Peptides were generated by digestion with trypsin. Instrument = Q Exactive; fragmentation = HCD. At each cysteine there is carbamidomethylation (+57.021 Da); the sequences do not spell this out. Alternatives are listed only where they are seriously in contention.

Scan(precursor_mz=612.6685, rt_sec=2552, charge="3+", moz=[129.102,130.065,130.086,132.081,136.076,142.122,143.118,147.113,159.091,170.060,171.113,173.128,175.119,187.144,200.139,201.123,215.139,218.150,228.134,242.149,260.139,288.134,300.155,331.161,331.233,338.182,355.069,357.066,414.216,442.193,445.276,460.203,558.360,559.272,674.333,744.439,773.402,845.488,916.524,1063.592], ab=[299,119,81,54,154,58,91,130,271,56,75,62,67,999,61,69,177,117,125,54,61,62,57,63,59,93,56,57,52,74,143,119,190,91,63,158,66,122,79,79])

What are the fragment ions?
y1-H2O at 129.102, y1-NH3 at 130.086, y1 at 147.113, imm. W at 159.091, a2 at 187.144, y2-H2O at 200.139, y2-NH3 at 201.123, b2 at 215.139, y2 at 218.150, internal LN at 228.134, internal TW-CO at 260.139, internal TW at 288.134, internal SDK at 331.161, y3 at 331.233, internal WLN at 414.216, y4 at 445.276, internal SDKE at 460.203, y5 at 558.360, b6 at 674.333, y6 at 744.439, b7 at 773.402, y7 at 845.488, y8 at 916.524, y9 at 1063.592

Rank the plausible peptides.
- TISDKEVFATWLNLAK - 99%

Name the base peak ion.
The m/z 187.144 peak is a2, meaning the first 2 residues (TI), charge 1+, minus CO.